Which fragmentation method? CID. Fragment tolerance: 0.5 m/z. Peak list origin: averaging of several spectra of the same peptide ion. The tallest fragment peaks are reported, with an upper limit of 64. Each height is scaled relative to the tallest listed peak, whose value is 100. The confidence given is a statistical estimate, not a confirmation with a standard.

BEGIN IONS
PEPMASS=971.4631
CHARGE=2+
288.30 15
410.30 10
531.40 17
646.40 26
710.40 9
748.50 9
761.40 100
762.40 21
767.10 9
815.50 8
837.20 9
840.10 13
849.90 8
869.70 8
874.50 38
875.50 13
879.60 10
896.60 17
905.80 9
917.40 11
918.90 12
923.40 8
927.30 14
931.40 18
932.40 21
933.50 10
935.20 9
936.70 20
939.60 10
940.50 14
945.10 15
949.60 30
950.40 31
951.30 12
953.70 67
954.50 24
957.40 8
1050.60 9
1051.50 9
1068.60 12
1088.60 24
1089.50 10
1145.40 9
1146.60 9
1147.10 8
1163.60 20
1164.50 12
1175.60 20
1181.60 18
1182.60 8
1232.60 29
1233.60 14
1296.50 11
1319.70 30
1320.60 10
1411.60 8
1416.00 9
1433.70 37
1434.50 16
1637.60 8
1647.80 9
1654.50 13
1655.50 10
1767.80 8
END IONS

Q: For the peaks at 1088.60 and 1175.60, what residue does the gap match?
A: Subtraction gives 87.00, which matches the residue mass of serine (S) (87.03).

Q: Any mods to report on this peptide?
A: No, nothing to report.

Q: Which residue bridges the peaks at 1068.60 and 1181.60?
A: The step is 113.00; leucine or isoleucine (L/I) has residue mass 113.08 and matches it.

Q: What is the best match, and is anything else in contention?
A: FFDVNSGSITIDDQDIR
Certainty: firm

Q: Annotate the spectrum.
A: [(288.30, "y2+"), (410.30, "b3+"), (531.40, "y4+"), (646.40, "y5+"), (710.40, "b6+"), (761.40, "y6+"), (762.40, "y6+ isotope"), (767.10, "y14++"), (815.50, "y15-H2O++"), (874.50, "y7+"), (875.50, "y7+ isotope"), (950.40, "b9-NH3+"), (951.30, "b9-NH3+ isotope"), (1050.60, "b10-H2O+"), (1051.50, "b10-NH3+"), (1068.60, "b10+"), (1088.60, "y9+"), (1089.50, "y9+ isotope"), (1163.60, "b11-H2O+"), (1164.50, "b11-H2O+ isotope"), (1175.60, "y10+"), (1181.60, "b11+"), (1182.60, "b11+ isotope"), (1232.60, "y11+"), (1233.60, "y11+ isotope"), (1319.70, "y12+"), (1320.60, "y12+ isotope"), (1411.60, "b13+"), (1433.70, "y13+"), (1434.50, "y13+ isotope"), (1637.60, "b15-NH3+"), (1647.80, "y15+"), (1767.80, "b16+")]